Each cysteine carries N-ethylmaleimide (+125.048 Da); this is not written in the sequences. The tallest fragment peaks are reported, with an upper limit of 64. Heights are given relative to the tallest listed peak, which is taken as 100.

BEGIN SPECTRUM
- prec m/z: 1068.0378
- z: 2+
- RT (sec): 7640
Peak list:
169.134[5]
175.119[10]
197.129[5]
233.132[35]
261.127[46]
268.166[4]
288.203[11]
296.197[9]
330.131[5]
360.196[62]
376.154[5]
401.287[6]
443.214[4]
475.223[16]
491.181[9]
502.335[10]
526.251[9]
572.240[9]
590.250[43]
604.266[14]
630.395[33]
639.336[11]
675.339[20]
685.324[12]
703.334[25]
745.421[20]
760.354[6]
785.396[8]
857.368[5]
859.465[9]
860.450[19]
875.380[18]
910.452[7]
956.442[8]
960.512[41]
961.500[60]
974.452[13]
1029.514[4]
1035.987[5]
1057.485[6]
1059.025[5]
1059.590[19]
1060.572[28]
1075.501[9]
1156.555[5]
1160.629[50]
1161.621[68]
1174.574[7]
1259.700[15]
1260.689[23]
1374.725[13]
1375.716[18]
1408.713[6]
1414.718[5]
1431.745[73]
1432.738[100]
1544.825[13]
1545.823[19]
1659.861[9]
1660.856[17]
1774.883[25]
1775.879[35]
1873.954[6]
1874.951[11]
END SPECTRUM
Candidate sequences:
1) M[+15.9949]LVDDIGDVTVTNDGATILR picked at isotope +1 (prob. 85%)
Modifications: oxidation on M1 | Calculated monoisotopic mass: 2133.0623 Da | Backbone bonds with an ion: 17 of 19 | Protein match: T-complex protein 1 subunit alpha (CCT1, P12613) | Location: 47-66 | Residues whose order the peaks leave open: M1-L2, G15-A16
Fragment matches:
1432.738 y14 M+1
1431.745 y14
360.196 b3
1160.629 y11
261.127 b2
590.250 b5
960.512 y9
1775.879 y17 M+1
233.132 a2
630.395 y6
703.334 b6
1774.883 y17
745.421 y7
675.339 a6
1545.823 y15 M+1
1059.590 y10
875.380 b8
1660.856 y16 M+1
475.223 b4
1259.700 y12
974.452 b9
1374.725 y13
1544.825 y15
685.324 b6-H2O
288.203 y2
1874.951 y18 M+1
639.336 b6-CH4SO
175.119 y1
502.335 y4
572.240 b5-H2O
1659.861 y16
859.465 y8
296.197 b3-CH4SO
1075.501 b10
526.251 b5-CH4SO
956.442 b9-H2O
910.452 b9-CH4SO
1174.574 b11
1873.954 y18
1057.485 b10-H2O
401.287 y3
760.354 b7
857.368 b8-H2O
1156.555 b11-H2O
1414.718 y14-NH3
330.131 int VDD
197.129 b2-CH4SO
1059.025 precursor-NH3²⁺
443.214 int LVDD

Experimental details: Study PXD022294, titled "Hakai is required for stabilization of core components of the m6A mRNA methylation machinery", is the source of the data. Sample species: Drosophila melanogaster. Sample details: strain: S2R+; material: cells; silac mix: Hakai knockdown (heavy) vs lacZ control knockdown (light), forward. The digesting enzyme was trypsin. For these measurements the instrument was Q Exactive Plus and fragmentation was done by HCD.